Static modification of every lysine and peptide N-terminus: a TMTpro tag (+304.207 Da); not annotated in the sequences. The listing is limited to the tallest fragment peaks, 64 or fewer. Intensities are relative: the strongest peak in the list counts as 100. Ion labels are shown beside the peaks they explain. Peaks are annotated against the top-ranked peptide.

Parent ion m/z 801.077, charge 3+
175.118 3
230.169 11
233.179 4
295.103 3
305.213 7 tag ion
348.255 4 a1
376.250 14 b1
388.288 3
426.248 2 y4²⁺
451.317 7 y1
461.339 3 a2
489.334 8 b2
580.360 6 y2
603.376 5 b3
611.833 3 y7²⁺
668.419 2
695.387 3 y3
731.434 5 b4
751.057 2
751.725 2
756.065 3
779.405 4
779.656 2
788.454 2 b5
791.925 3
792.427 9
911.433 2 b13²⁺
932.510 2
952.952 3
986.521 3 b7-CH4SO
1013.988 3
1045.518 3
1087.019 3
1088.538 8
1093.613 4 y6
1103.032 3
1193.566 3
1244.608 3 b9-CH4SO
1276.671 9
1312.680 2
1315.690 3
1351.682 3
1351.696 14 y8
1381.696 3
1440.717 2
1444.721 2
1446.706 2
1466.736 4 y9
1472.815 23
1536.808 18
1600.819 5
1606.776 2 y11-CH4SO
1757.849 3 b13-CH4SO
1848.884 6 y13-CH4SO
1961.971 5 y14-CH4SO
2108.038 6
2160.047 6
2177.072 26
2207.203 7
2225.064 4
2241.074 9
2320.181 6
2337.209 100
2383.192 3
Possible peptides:
1) AINQGM[+15.9949]DEELERDEK: 99%
Formula: C87[13C]14H167N23[15N]4O37S
Calculated mass: 2400.2088 Da
Matched intensity: 26%
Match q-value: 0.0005
Protein's organism: Mus musculus
Termini: one end was not made by the enzyme
Residues the ladder does not order: L10-E11

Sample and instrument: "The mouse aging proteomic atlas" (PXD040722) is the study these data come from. Organism: Mus musculus. Sample conditions: strain: C57BL/6J; genotype: wild type; mixed in run: ages 6, 15, 24 and 30 months. Enzyme used for proteolysis: trypsin. Spectrometer: Orbitrap Fusion Lumos.